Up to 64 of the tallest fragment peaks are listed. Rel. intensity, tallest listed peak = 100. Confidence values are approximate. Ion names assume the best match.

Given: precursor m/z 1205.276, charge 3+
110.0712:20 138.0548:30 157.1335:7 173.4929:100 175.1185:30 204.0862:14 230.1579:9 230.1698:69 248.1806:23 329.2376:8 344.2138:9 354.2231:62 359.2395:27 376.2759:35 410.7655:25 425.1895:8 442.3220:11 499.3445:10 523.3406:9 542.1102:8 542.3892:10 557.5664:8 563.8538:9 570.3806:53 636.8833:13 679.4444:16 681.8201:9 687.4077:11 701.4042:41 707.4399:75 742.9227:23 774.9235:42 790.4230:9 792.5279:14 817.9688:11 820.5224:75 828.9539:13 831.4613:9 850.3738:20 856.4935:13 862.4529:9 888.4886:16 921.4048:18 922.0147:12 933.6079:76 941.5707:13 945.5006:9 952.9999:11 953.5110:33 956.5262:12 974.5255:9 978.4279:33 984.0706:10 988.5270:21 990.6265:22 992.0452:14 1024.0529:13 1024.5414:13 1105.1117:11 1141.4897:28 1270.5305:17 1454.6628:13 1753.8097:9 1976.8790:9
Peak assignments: 175.1185 y1 | 359.2395 y3 | 850.3738 y7 | 921.4048 y8 | 978.4279 y9 | 1141.4897 y10 | 1270.5305 y11 | 1454.6628 y13 | 329.2376 b1 | 442.3220 b2 | 499.3445 b3 | 570.3806 b4 | 707.4399 b5 | 354.2231 b5++ | 820.5224 b6 | 410.7655 b6++ | 933.6079 b7 | 990.6265 b8 | 636.8833 b12++ | 701.4042 b13++ | 774.9235 b14++ | 831.4613 b15++ | 888.4886 b16++ | 952.9999 b17++ | 988.5270 b18++ | 1024.0529 b19++ | 563.8538 b10-H2O++ | 542.3892 a4 | 679.4444 a5 | 792.5279 a6 | 110.0712 H immonium | 230.1698 cleaved tag
Proposed peptides:
1. [+229.1629]-VLGAHIIGPGAGEM[+15.9949]INEAALALEYGASC[+57.0215]EDIAR: secure, 99%
Modified residues: a TMT 6/10/11-plex tag on the N-terminus, oxidation on M14 and carbamidomethylation on C28
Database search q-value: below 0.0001
Observed mass: 3612.806 Da

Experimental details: Organism of origin: Sus scrofa domesticus. Myocardial proteins were digested with trypsin on 30K filters and labelled with TMT10plex. Peptides were separated on a 50 cm C18 nano-column with a 300 min gradient and analysed on an Orbitrap Fusion by DDA with HCD fragmentation. The sample: strain: Large White; material: myocardial tissue. Digested with trypsin. Instrument = Orbitrap Fusion; fragmentation = HCD.